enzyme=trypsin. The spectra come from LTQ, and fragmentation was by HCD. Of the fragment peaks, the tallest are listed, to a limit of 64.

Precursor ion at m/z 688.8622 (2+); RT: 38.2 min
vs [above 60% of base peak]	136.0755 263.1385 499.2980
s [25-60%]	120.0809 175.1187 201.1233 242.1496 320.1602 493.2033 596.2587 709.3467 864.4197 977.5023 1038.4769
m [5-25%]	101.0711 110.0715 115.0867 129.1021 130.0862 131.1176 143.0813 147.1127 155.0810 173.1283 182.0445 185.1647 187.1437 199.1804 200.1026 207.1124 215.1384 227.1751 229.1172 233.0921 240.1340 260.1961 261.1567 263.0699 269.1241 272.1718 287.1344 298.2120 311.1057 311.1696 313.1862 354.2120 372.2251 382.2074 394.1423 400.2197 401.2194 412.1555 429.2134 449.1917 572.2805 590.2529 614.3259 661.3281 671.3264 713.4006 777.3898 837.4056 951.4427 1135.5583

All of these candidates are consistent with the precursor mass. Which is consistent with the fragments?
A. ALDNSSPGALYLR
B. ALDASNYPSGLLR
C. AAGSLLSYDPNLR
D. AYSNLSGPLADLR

Answer: C, AAGSLLSYDPNLR. Matched fragment ions of the b and y series: 1 for A, 1 for B, 10 for C and 1 for D.

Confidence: 99%
What each peak is: y1 = 175.1187; y4 = 499.2980; y5 = 614.3259; y6 = 777.3898; y7 = 864.4197; y8 = 977.5023; b2 = 143.0813; b3 = 200.1026; b4 = 287.1344; b5 = 400.2197; b4-H2O = 269.1241; b5-H2O = 382.2074; a2 = 115.0867; a5 = 372.2251; imm. Y = 136.0755